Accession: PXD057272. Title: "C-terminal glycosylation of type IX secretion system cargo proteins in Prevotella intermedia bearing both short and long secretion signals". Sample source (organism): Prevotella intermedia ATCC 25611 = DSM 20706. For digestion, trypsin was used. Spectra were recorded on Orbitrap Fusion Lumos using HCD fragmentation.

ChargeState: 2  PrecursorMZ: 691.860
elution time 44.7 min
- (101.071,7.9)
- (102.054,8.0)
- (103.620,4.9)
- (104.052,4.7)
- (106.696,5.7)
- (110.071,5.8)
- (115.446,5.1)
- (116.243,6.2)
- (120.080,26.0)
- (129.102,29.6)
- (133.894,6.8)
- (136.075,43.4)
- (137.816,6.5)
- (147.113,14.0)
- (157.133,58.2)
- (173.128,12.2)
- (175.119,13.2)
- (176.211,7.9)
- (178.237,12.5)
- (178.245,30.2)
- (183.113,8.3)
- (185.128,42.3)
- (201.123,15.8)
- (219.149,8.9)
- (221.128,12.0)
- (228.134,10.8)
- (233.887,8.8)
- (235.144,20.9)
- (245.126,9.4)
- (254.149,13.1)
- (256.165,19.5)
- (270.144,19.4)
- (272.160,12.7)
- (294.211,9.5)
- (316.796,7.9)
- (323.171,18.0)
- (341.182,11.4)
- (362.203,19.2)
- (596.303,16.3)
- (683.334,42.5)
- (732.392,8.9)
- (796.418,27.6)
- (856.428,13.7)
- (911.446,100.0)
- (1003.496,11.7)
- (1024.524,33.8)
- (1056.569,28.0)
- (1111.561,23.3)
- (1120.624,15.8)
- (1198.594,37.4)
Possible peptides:
  ALSSLN[+0.9840]LSSFNTK	0.99
Molecular formula: C60H99N15O22 | Share of listed intensity explained: 58% | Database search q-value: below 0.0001 | Order not shown by the fragments: A1-L2, S9-F10, N11-T12
Peak labels: 120.080 [imm F]; 129.102 [y1-H2O]; 147.113 [y1]; 157.133 [a2]; 173.128 [internal-LS-CO]; 183.113 [internal-LS-H2O]; 185.128 [b2]; 201.123 [internal-LS]; 254.149 [b3-H2O]; 272.160 [b3]; 341.182 [b4-H2O]; 362.203 [y3]; 596.303 [y5]; 683.334 [y6]; 796.418 [y7]; 911.446 [y8]; 1024.524 [y9]; 1111.561 [y10]; 1198.594 [y11]